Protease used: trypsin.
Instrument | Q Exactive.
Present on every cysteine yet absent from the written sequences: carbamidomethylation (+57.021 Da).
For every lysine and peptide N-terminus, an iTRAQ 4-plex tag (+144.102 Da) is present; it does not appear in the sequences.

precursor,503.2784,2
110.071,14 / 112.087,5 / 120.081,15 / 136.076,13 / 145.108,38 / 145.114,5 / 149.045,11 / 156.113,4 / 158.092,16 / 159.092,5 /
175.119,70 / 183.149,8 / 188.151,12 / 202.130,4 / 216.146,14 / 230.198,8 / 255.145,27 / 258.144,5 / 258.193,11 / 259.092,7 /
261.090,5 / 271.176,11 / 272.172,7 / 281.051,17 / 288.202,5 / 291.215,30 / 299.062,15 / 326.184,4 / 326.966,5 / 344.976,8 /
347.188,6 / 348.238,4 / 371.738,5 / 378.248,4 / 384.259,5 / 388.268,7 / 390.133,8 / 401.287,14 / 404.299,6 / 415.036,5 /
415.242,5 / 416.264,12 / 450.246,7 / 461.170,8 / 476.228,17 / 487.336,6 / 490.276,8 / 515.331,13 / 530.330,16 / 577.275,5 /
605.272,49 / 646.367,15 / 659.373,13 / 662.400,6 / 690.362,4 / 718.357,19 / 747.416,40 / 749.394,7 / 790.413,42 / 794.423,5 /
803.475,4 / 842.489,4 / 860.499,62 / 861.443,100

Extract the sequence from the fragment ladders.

Given a precursor m/z of 503.2784 and a charge of 2+, the neutral mass equals 1004.542 Da.

y ladder from the C-terminus, baseline water + proton = 19.018:
y1 175.119: +156.101 = R
y2 288.202: +113.083 = L/I
y3 401.287: +113.085 = L/I
y4 530.330: +129.043 = E
y5 659.373: +129.043 = E
y6 790.413: +131.040 = M
Final y -> MH+: 215.14 = A with the terminal +144.10

b series, reading in from the N-terminus, initial value a proton (1.007):
b1 216.146: +215.139 = A with the terminal +144.10
b2 347.188: +131.042 = M
b3 476.228: +129.040 = E
b4 605.272: +129.044 = E
b5 718.357: +113.085 = L/I
The last b ion falls 269.18 short of MH+ minus water, which corresponds to maybe L/I + R; order not shown

For the matched peptide, AMEELLR, the calculated mass is 1004.545 Da. The steps do not tell L from I, so the letters chosen there are not shown by the ladders.

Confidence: very high, 98%
Explained peaks:
imm(R-NH3): 112.087
whole tag: 145.108
y1-NH3: 158.092
y1: 175.119
a1: 188.151
b1: 216.146
y2-NH3: 271.176
y2: 288.202
b2: 347.188
y3-NH3: 384.259
MEE internal: 390.133
y3: 401.287
b3: 476.228
y4: 530.330
a4: 577.275
b4: 605.272
y5: 659.373
a5: 690.362
b5: 718.357
y6: 790.413